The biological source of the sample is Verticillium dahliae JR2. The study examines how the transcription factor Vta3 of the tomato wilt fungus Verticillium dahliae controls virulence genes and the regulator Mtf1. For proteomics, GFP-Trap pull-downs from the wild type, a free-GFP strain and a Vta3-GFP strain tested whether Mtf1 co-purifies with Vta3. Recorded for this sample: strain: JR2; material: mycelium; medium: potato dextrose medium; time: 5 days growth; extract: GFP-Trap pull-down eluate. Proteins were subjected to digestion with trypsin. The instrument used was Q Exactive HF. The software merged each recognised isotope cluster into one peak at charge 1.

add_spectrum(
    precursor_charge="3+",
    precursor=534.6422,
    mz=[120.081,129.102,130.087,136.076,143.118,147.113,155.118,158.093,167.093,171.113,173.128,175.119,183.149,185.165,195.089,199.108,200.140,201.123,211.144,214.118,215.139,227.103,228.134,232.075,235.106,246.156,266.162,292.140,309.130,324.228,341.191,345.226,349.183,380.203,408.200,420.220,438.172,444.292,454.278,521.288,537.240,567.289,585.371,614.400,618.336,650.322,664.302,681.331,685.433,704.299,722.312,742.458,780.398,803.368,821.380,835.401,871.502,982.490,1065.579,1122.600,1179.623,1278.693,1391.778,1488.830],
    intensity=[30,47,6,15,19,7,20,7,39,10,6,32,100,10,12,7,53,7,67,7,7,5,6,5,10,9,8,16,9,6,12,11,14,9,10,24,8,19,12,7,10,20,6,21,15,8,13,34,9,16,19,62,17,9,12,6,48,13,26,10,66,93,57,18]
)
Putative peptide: LPLVGGH[Carbamidomethyl]EGAGIVVAR
Est. probability: 90%
Alternatives: none found
Modified residues: carbamidomethylation on H7 | Precursor error: -0.1 ppm | Matched intensity: 56% | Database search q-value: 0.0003 | Source protein: alcohol dehydrogenase (BJF96_g4110, A0A2J8CIU0) | Position in protein: 63-78 | Protein's organism: Verticillium dahliae | Measured neutral mass: 1600.905 Da | Residues the ladder does not order: G11-I12
Annotated peaks:
183.149  a2
1278.693  y13
211.144  b2
1179.623  y12
742.458  y8
1391.778  y14
871.502  y9
175.119  y1
1065.579  y10
614.400  y6
444.292  y4
143.118  GI-CO internal
1488.830  y15
618.336  PLVGGH[Carbamidomethyl] internal
345.226  y3
1122.600  y11
408.200  VGGH[Carbamidomethyl] internal
171.113  GI internal
685.433  y7
246.156  y2
309.130  GGH[Carbamidomethyl] internal
438.172  GGH[Carbamidomethyl]E internal
214.118  VGG internal
158.093  y1-NH3
324.228  b3